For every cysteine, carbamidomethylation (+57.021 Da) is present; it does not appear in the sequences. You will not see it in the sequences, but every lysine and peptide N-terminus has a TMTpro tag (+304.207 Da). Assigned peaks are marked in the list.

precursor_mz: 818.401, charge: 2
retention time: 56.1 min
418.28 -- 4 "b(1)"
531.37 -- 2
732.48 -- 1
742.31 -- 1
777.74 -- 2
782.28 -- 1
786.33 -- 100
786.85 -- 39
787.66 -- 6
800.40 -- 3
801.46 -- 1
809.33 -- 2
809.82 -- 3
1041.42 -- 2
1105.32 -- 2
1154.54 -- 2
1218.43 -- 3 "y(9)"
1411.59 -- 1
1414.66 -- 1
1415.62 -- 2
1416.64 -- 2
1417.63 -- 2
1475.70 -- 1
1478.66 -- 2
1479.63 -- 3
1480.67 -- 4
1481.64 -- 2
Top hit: LLSNMM[Oxidation]CQYR [45%]; or LLSNM[Oxidation]MCQYR [40%]
The peaks do not settle the modification site.
Organism: Homo sapiens | Neutral mass: 1634.787 Da

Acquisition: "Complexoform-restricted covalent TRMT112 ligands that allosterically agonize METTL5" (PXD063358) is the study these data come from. The sample comes from Homo sapiens. Proteolytic enzyme: trypsin. Fragmentation | CID. Expect fragment mass errors of up to 0.5 m/z.